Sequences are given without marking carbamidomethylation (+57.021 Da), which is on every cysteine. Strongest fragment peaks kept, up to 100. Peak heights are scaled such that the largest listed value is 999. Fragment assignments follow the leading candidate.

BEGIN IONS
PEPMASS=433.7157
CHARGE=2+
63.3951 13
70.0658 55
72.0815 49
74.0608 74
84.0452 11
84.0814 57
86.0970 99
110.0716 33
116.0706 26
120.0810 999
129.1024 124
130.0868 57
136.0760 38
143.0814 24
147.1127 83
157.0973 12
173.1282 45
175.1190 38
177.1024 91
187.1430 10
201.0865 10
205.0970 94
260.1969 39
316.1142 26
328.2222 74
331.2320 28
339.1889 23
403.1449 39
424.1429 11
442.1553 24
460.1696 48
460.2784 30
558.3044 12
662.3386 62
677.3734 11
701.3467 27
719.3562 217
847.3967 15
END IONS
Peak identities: {"147.11": "y1", "260.20": "y2", "331.23": "y3", "460.28": "y4", "662.34": "y6", "719.36": "y7", "205.10": "b2", "129.10": "y1-H2O", "130.09": "y1-NH3", "701.35": "y7-H2O", "177.10": "a2", "201.09": "int. EA", "316.11": "int. DEA", "403.14": "int. SDEA", "84.05": "immonium E-H2O", "84.08": "immonium K-NH3", "86.10": "immonium L/I", "120.08": "immonium F"}
Match: FGSDEAIK
Reliability: 99%
Modified residues: none
Monoisotopic mass: 865.4181 Da
Precursor error: -1.5 ppm
Explained intensity: 77%
Backbone bonds with an ion: 6 of 7
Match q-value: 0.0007
Protein's organism: Verticillium dahliae
Observed mass: 865.417 Da

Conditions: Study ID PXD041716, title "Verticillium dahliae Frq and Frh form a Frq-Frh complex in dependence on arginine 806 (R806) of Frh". Species: Verticillium dahliae JR2. Sample details: strain: JR2; material: mycelium; medium: simulated xylem medium; time: 2 days; extract: GFP pull-down eluate. Proteolytic enzyme: trypsin. The instrument used was Q Exactive HF. Fragments with a clear isotope pattern were recalculated as singly charged ions.